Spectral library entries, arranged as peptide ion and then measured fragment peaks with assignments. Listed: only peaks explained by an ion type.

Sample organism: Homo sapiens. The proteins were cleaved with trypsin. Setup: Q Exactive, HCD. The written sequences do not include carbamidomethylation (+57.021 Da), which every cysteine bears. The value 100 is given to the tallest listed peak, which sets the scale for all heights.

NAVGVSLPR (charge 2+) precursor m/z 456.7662
129.1018	2	internal VG-CO
157.0967	2	internal VG
158.0920	37	a2
169.0603	1	b2-NH3
175.1187	3	y1
186.0869	30	b2
187.1069	1	internal VS
226.1181	9	internal GVS-H2O
244.1288	2	internal GVS
255.1445	14	y2-NH3
267.1444	4	b3-H2O
268.1285	6	b3-NH3
272.1710	7	y2
285.1550	17	b3
325.1496	1	b4-NH3
342.1767	3	b4
357.2122	1	internal GVSL
385.2549	3	y3
472.2863	22	y4
571.3542	9	y5
610.3636	1	y6-H2O
628.3752	100	y6
727.4432	48	y7
798.4775	2	y8
Match confidence: near certain, 99%

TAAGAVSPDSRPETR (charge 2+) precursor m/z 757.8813
145.0967	10	a2
173.0919	20	b2
175.1187	31	y1
276.1662	100	y2
301.1496	16	b4
354.1762	25	b5-H2O
372.1867	29	b5
453.2451	12	b6-H2O
471.2561	20	b6
479.2380	11	y8^2+
502.2605	29	y4
522.7551	13	y9^2+
558.2868	10	b7
636.3165	13	y12^2+
671.8365	22	y13^2+
707.3539	10	y14^2+
728.3668	14	y6-NH3
745.3926	86	y6
748.8735	39	p-H2O^2+
770.3656	21	b9
940.4462	35	y8-NH3
957.4717	21	y8
1013.5005	22	b11
1027.4779	44	y9-NH3
1044.5000	18	y9
1126.5426	26	y10-NH3
1239.5936	74	b13
1340.6407	13	b14
Match confidence: near certain, 99%